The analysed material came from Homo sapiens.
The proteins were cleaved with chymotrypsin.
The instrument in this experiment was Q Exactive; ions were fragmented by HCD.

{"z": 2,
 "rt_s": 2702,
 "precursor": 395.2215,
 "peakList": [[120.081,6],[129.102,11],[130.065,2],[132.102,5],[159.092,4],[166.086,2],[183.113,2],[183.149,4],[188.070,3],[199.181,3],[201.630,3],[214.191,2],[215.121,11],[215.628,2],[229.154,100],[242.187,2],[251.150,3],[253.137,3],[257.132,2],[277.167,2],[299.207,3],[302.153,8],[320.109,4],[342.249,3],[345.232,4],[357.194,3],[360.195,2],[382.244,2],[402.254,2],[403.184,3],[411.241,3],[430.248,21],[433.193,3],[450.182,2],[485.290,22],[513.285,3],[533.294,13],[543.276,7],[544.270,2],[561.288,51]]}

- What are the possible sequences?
  KLGMMPL (confidence 0.99)

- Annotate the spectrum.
  132.102 y1 | 214.191 a2 | 215.628 b4++ | 229.154 y2 | 242.187 b2 | 299.207 b3 | 302.153 LGM internal | 320.109 GMM internal | 360.195 y3 | 402.254 a4 | 430.248 b4 | 433.193 LGMM internal | 533.294 a5 | 543.276 b5-H2O | 561.288 b5

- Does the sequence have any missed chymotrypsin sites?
  Yes, 1: after L2.

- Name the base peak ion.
  m/z 229.154: y2, the last 2 residues (PL), charge 1+.

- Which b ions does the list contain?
  b2, b3, b4 and b5.

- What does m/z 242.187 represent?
  The peak at m/z 242.187 is b2: the first 2 residues (KL), charge 1+.